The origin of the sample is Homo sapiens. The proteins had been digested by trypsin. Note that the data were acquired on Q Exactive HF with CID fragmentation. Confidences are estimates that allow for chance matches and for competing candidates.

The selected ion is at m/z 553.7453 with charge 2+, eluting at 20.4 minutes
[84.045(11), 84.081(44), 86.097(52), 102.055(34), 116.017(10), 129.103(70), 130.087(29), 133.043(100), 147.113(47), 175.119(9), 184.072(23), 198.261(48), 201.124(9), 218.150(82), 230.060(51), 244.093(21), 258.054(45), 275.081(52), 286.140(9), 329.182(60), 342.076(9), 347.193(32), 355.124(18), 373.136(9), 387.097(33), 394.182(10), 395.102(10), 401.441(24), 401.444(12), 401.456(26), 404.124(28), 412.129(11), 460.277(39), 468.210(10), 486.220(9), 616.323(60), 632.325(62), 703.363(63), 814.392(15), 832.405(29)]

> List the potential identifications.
{"C[+57.0215]NEAGDIEAK": 0.99}

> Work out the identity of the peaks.
147.113 y1
218.150 y2
347.193 y3
460.277 y4
632.325 y6
703.363 y7
832.405 y8
275.081 b2
404.124 b3
129.103 y1-H2O
130.087 y1-NH3
201.124 y2-NH3
329.182 y3-H2O
814.392 y8-H2O
258.054 b2-NH3
387.097 b3-NH3
133.043 a1
244.093 NE internal
286.140 GDI internal
373.136 EAGD internal
84.045 Imm-E-H2O
84.081 Imm-K-NH3
86.097 Imm-L/I
102.055 Imm-E

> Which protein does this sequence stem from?
Protein FRG1 (FRG1, Q14331), residues 159 to 168.

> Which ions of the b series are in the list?
b2 and b3.

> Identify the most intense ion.
Peak m/z 133.043 -> a1: the first residue (C), charge 1+, minus CO.

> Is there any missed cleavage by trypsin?
There are none.